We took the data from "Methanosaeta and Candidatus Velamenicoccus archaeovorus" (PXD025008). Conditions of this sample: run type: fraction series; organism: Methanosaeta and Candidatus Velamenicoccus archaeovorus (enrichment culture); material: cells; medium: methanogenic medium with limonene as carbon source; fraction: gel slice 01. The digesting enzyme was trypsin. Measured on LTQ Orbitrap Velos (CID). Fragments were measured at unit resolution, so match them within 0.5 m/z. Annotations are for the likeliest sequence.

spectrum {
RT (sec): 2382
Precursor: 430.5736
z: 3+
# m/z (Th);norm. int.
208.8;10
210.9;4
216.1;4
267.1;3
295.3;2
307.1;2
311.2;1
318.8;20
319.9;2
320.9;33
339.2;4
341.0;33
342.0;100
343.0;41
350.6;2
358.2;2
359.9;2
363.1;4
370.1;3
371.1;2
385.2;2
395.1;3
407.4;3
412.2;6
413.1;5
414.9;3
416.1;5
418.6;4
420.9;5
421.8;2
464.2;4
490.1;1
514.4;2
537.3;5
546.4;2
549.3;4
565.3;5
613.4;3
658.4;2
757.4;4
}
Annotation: y3 +TSR 363.1, y7^2 339.2, y11^2 546.4, b6 613.4, b8 +SG 757.4, b10^2 +VA 464.2, y4-18^2 208.8, b7-18^2 342.0
What it could be: {"VVSDIVSGVATSR": "90%"}
Modifications: none
Chemical formula: C54H96N16O20
Calculated monoisotopic mass: 1288.6987 Da
Precursor error: +0.2 ppm
Intensity explained: 38%
Bonds covered: 4 of 12
Neutral mass: 1288.699 Da
Residues the ladder does not order: S3-V6, S7-G8, V9-A10, T11-R13